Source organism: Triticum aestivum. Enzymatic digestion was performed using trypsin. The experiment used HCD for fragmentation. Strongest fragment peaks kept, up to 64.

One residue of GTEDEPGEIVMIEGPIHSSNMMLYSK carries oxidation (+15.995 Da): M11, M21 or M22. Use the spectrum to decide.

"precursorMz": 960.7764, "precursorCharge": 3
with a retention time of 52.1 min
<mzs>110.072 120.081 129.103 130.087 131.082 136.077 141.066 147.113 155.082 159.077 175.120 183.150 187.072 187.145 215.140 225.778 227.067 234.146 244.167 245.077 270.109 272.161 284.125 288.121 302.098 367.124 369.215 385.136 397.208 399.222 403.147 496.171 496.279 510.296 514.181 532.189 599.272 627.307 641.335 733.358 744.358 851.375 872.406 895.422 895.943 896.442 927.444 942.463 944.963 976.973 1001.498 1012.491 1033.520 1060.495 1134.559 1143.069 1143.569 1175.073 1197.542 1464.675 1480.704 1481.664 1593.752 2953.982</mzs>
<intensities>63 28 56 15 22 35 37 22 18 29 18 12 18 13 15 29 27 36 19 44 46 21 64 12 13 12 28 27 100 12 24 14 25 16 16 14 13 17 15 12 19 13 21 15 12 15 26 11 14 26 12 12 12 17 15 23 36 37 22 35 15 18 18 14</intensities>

ion(s): y10 at 1197.542, y13 at 1464.675 and y14 at 1593.752 | fits: M11 | does not fit: M21. Ion evidence (y10 at 1197.542, y13 at 1464.675 and y14 at 1593.752) fits M11, not M22. It is on M11, making the peptide GTEDEPGEIVM[Oxidation]IEGPIHSSNMMLYSK.

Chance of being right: 0.99
Identified fragments: y3 (397.208); internal EPG (284.125); imm H (110.072); y1-H2O (129.103); b3-H2O (270.109); internal ED (245.077); y21^2 (1175.073); b2-H2O (141.066); y2 (234.146); y21-CH4SO^2 M+1 (1143.569); imm Y (136.077); y13 (1464.675); b2 (159.077); internal ED-H2O (227.067); b4-H2O (385.136); y16^2 (927.444); y17^2 (976.973); internal PGEIV (496.279); b4 (403.147); y21-CH4SO^2 (1143.069); y1 (147.113); a2 (131.082); y10 (1197.542); internal PG (155.082); internal GE (187.072); y14 (1593.752); y9 (1060.495); b5-H2O (514.181); y4 (510.296); y1-NH3 (130.087); y5 (641.335); b5 (532.189); y10^2 (599.272); y18^2 (1033.520); b3 (288.121)